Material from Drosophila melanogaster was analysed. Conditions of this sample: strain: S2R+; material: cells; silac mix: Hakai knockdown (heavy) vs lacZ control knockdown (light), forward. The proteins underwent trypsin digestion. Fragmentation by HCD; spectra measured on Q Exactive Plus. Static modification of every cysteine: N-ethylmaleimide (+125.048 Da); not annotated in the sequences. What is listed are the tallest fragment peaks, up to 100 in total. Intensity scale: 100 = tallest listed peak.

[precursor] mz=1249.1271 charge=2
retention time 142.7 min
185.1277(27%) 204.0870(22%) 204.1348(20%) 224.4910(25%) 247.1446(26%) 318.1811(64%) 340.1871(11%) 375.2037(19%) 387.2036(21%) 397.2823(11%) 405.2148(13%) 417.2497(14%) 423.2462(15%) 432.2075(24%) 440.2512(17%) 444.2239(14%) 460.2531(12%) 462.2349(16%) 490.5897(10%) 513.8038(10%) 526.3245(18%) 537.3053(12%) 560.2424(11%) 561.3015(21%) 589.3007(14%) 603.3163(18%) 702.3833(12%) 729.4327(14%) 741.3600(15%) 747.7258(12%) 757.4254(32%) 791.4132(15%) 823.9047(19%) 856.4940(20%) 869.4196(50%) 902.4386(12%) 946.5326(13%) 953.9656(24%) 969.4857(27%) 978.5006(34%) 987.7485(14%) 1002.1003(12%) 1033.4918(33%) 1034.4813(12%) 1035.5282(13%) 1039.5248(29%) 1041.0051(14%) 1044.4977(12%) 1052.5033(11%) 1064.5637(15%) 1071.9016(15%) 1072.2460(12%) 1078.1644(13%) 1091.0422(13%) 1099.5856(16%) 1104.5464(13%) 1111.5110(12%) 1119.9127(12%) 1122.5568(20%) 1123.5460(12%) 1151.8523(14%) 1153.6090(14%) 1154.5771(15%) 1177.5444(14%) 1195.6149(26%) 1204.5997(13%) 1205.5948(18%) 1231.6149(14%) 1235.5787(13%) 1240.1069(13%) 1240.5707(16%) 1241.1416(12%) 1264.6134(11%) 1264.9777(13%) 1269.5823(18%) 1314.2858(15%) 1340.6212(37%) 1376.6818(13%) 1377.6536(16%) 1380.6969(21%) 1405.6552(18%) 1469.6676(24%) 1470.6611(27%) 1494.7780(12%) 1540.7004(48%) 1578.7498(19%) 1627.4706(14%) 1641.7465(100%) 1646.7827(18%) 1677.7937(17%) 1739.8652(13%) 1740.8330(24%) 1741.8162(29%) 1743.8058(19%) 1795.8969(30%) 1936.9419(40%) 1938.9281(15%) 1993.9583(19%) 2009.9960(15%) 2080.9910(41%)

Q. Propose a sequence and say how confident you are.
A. VFAVSGPVVTAEAM[+15.9949]SGSAMYELVR[+10.0083]
ID confidence: 0.99
Next best: none

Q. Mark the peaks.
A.
m/z 185.1277: y1
m/z 247.1446: b2
m/z 318.1811: b3
m/z 397.2823: y3
m/z 405.2148: internal FAVS
m/z 417.2497: b4
m/z 526.3245: y4
m/z 561.3015: b6
m/z 729.4327: a8
m/z 757.4254: b8
m/z 856.4940: b9
m/z 978.5006: y8
m/z 1035.5282: y9
m/z 1041.0051: y20++
m/z 1104.5464: y10-H2O
m/z 1122.5568: y10
m/z 1205.5948: y11-CH4SO
m/z 1240.1069: precursor-H2O++
m/z 1269.5823: y11
m/z 1340.6212: y12
m/z 1469.6676: y13
m/z 1470.6611: y13 isotope
m/z 1540.7004: y14
m/z 1641.7465: y15
m/z 1740.8330: y16
m/z 1936.9419: y18
m/z 1993.9583: y19
m/z 2080.9910: y20

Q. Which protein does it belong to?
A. V-type proton ATPase catalytic subunit A isoform 2 (Vha68-2, Q27331), residues 19 to 42.

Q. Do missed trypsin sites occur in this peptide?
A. Missed cleavages: none.